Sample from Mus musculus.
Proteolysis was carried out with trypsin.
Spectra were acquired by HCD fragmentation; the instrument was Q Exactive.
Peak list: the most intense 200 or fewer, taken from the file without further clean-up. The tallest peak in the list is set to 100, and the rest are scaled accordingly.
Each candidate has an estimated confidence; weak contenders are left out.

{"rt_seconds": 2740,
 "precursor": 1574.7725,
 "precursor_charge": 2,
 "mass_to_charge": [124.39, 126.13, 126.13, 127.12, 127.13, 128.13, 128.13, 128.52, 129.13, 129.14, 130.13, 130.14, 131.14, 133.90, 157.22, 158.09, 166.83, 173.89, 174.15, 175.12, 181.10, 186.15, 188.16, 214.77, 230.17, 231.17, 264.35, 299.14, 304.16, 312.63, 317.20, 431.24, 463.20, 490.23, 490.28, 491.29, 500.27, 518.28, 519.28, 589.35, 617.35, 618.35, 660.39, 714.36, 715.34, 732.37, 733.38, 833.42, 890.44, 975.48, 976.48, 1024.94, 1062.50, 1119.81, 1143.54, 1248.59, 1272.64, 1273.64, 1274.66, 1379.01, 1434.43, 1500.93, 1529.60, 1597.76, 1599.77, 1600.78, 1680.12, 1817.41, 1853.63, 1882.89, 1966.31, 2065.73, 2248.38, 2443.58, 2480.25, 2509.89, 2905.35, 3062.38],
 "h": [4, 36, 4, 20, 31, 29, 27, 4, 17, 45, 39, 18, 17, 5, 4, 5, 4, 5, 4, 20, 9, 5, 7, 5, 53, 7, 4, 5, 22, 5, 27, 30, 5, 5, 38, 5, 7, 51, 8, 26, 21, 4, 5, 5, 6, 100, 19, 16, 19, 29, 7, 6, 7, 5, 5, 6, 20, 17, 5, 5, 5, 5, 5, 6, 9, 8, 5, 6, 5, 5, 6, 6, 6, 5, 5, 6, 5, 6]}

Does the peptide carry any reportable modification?
Yes. Modification list: a TMT 6/10/11-plex tag on the N-terminus.

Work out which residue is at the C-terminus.
Arginine [R].

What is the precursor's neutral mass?
The expression (m/z − 1.00728) × 2 evaluates to 3147.530 Da.

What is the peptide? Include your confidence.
{"[TMT6plex]-SNSVDTGPSSSLSTPTEPLSPTSSLGEER": "99%"}

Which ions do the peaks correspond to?
126.13 [tag reporter], 126.13 [tag reporter], 127.12 [tag reporter], 127.13 [tag reporter], 128.13 [tag reporter], 128.13 [tag reporter], 129.13 [tag reporter], 129.14 [tag reporter], 130.13 [tag reporter], 130.14 [tag reporter], 131.14 [tag reporter], 158.09 [y1-NH3], 175.12 [y1], 230.17 [whole tag], 231.17 [whole tag M+1], 304.16 [y2], 317.20 [b1], 431.24 [b2], 490.23 [y4], 490.28 [a3], 491.29 [a3 M+1], 500.27 [b3-H2O], 518.28 [b3], 519.28 [b3 M+1], 589.35 [a4], 617.35 [b4], 618.35 [b4 M+1], 714.36 [b5-H2O], 715.34 [b5-NH3], 732.37 [b5], 733.38 [b5 M+1], 833.42 [b6], 890.44 [b7], 975.48 [y9], 976.48 [y9 M+1], 1062.50 [y10], 1143.54 [b10-H2O], 1248.59 [b11], 1272.64 [y12], 1273.64 [y12 M+1], 1599.77 [y15], 1600.78 [y15 M+1]

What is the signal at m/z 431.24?
Identity of m/z 431.24: b2 - the first 2 residues (SN), charge 1+.